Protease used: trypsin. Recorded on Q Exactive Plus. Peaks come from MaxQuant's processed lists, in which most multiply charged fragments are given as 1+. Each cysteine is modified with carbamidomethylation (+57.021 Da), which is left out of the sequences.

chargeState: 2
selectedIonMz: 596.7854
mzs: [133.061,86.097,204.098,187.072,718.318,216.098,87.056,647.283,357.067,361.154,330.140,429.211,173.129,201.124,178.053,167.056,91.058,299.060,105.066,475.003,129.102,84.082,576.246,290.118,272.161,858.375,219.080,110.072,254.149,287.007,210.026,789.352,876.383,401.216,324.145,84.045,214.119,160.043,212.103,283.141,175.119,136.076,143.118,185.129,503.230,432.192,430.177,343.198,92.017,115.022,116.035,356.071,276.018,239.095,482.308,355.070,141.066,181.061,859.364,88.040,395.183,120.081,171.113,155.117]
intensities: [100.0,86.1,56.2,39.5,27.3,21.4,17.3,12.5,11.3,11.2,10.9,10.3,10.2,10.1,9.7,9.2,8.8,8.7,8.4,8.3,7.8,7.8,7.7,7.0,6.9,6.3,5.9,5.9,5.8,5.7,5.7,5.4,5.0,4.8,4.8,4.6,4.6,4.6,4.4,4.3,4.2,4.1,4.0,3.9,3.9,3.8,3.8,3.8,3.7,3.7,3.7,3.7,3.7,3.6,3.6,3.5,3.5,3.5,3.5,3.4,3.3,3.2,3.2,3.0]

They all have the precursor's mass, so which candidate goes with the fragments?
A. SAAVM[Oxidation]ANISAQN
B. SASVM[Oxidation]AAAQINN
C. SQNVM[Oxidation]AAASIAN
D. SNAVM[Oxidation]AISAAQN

Answer: C
b and y ions matched to peaks: 1 for A, 1 for B, 10 for C and 1 for D.

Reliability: 0.99
Explained peaks: [(133.061, "y1"), (204.098, "y2"), (216.098, "b2"), (330.140, "b3"), (429.211, "b4"), (576.246, "b5"), (647.283, "b6"), (718.318, "b7"), (789.352, "b8"), (876.383, "b9"), (116.035, "y1-NH3"), (187.072, "y2-NH3"), (858.375, "b9-H2O"), (859.364, "b9-NH3"), (401.216, "a4"), (173.129, "int. SI-CO"), (185.129, "int. IA"), (201.124, "int. SI"), (214.119, "int. NV"), (219.080, "int. M[Oxidation]A"), (254.149, "int. ASI-H2O"), (272.161, "int. ASI"), (290.118, "int. M[Oxidation]AA"), (343.198, "int. AASI"), (361.154, "int. NVM[Oxidation]"), (432.192, "int. NVM[Oxidation]A"), (84.045, "Imm-Q-NH3"), (86.097, "Imm-L/I"), (87.056, "Imm-N")]